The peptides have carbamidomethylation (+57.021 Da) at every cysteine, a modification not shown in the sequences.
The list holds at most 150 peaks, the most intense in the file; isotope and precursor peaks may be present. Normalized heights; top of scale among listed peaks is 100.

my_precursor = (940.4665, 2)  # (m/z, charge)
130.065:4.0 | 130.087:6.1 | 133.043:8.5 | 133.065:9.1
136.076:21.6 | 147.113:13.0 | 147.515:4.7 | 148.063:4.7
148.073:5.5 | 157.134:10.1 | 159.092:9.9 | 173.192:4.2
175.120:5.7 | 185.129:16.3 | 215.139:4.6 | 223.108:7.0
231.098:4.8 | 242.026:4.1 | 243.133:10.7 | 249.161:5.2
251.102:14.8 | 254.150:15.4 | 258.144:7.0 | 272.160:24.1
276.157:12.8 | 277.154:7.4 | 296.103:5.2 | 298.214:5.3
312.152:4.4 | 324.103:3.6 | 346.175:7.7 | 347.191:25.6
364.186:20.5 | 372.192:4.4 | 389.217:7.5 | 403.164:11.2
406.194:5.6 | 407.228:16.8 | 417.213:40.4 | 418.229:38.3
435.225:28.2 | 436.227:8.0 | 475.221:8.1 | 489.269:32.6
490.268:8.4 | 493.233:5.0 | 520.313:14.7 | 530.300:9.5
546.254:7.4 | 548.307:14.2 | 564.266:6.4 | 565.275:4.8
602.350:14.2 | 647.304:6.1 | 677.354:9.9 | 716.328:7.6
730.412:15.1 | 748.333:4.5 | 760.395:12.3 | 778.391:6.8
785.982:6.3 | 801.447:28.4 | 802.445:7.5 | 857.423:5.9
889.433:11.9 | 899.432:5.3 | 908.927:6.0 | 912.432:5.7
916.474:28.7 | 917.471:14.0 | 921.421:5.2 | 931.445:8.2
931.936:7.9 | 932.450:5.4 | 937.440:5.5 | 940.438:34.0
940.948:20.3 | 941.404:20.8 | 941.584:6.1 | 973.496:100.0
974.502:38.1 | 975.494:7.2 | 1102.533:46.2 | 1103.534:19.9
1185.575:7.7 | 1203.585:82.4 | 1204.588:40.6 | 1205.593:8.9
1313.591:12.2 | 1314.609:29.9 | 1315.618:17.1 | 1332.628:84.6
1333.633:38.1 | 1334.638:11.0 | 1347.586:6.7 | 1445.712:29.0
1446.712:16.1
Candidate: ALSYLETEGN[Deamidated]AQLAAAEK
Estimated confidence: high
Mods: deamidation on N10 | Formula: C81H130N20O31 | Precursor mass error: -1.4 ppm | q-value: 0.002 | Protein match: Lam-2 (WBGene00276112, A0A2A6CR85) | Position in protein: 1168-1185 | Precursor neutral mass: 1878.918 Da | Residues the ladder does not order: A1-L2
Fragment assignments: 147.11 [y1], 276.16 [y2], 347.19 [y3], 418.23 [y4], 489.27 [y5], 602.35 [y6], 730.41 [y7], 801.45 [y8], 916.47 [y9], 973.50 [y10], 1102.53 [y11], 1203.59 [y12], 1332.63 [y13], 1445.71 [y14], 185.13 [b2], 272.16 [b3], 435.23 [b4], 548.31 [b5], 677.35 [b6], 778.39 [b7], 130.09 [y1-NH3], 258.14 [y2-H2O], 1185.58 [y12-H2O], 1314.61 [y13-H2O], 254.15 [b3-H2O], 417.21 [b4-H2O], 530.30 [b5-H2O], 760.40 [b7-H2O], 889.43 [b8-H2O], 157.13 [a2], 407.23 [a4], 520.31 [a5], 215.14 [internal LE-CO], 223.11 [internal SY-CO], 231.10 [internal ET], 243.13 [internal LE], 249.16 [internal YL-CO], 251.10 [internal SY], 277.15 [internal YL], 346.18 [internal LSY-H2O], 364.19 [internal LSY], 406.19 [internal YLE], 493.23 [internal SYLE], 136.08 [Y immonium], 436.23 [b4 13C], 490.27 [y5 13C], 802.45 [y8 13C], 917.47 [y9 13C], 974.50 [y10 13C], 1103.53 [y11 13C], 1204.59 [y12 13C], 1205.59 [y12 13C2], 1315.62 [y13-H2O 13C], 1333.63 [y13 13C], 1334.64 [y13 13C2], 1446.71 [y14 13C]

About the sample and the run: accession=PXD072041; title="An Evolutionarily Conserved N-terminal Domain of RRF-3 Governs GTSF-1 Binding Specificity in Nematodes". The study covers Caenorhabditis briggsae and Pristionchus pacificus. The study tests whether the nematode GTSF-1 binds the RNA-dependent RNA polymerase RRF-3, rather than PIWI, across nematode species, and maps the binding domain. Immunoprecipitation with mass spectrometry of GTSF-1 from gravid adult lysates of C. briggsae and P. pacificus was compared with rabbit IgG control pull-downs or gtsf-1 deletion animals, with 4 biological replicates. Protease for the digest: trypsin. Instrument = Q Exactive Plus; fragmentation = HCD.